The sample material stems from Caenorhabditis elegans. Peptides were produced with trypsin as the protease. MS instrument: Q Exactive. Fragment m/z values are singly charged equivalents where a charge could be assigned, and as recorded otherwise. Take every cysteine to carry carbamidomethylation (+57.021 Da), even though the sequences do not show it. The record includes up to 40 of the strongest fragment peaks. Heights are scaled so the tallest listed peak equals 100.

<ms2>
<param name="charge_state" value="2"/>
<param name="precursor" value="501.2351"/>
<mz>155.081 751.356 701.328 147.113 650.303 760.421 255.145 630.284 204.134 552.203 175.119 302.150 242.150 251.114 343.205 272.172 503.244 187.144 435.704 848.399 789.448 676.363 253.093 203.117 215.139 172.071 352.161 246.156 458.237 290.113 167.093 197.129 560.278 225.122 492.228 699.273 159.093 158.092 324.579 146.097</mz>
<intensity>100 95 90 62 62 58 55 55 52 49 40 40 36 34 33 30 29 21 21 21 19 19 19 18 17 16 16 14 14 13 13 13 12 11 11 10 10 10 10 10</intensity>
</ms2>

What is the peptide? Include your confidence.
[Acetyl]-AHTFACPR
Reliability: confident, 98%

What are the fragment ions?
m/z 158.092: y(1)-NH3
m/z 175.119: y(1)
m/z 251.114: b(2)
m/z 255.145: y(2)-NH3
m/z 272.172: y(2)
m/z 352.161: b(3)
m/z 435.704: y(7)-H2O²⁺
m/z 492.228: precursor-H2O²⁺
m/z 503.244: y(4)
m/z 650.303: y(5)
m/z 751.356: y(6)

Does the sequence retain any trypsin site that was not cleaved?
No, none.

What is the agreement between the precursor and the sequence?
The expected m/z is 501.2347, making the error +0.8 ppm.

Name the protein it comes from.
Regulator of microtubule dynamics protein 1 (sup-35, Q9XWK6), residues 2 to 9.

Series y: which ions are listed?
y1, y2, y4, y5 and y6.